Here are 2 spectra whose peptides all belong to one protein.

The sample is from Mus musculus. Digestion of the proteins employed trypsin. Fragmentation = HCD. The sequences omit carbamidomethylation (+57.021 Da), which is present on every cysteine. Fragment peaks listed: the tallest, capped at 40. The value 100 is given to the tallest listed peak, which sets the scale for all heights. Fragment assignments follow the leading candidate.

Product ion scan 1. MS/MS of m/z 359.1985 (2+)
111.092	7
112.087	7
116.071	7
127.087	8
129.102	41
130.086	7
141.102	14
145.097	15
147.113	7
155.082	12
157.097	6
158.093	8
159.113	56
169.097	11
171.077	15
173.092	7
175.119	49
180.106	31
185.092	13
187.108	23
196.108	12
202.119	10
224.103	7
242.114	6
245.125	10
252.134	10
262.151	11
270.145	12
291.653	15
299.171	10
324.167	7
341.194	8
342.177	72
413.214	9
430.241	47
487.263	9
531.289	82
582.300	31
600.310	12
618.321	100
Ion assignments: 175.12 y1 | 262.15 y2 | 430.24 y4 | 531.29 y5 | 618.32 y6 | 187.11 b2 | 158.09 y1-NH3 | 245.13 y2-NH3 | 341.19 y3-H2O | 342.18 y3-NH3 | 413.21 y4-NH3 | 600.31 y6-H2O | 169.10 b2-H2O | 270.15 b3-H2O | 159.11 a2 | 145.10 internal TA-CO | 155.08 internal TA-H2O | 157.10 internal PS-CO | 173.09 internal TA | 185.09 internal PS | 112.09 immonium R-NH3
Best hit: VSTAPSR
Confidence: confident, 99%

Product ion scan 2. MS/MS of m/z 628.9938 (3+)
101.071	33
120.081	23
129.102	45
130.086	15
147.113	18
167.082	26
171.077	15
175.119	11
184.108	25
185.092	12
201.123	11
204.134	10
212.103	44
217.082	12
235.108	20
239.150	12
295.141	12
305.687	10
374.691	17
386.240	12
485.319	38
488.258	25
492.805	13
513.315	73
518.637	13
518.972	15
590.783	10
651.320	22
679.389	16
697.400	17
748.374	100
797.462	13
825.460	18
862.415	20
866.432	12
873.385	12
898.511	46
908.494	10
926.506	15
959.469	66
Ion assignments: 175.12 y1 | 488.26 y4 | 651.32 y5 | 748.37 y6 | 374.69 y6 2+ | 862.42 y7 | 959.47 y8 | 513.32 b5 | 305.69 b6 2+ | 697.40 b7 | 825.46 b8 | 926.51 b9 | 239.15 b2-NH3 | 120.08 b2-NH3 2+ | 679.39 b7-H2O | 908.49 b9-H2O | 485.32 a5 | 797.46 a8 | 898.51 a9 | 167.08 internal PS-H2O | 184.11 internal PN-CO | 185.09 internal PS | 212.10 internal PN | 235.11 internal YA | 101.07 immonium Q
Best hit: VRTGVPSQTPNPYANQR
Confidence: confident, 99%

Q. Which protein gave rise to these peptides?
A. Mucin-13 (Muc13, P19467).

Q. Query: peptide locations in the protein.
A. VSTAPSR (328-334), VRTGVPSQTPNPYANQR (550-566).

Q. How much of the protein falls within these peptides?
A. 24 of 573 residues (4%).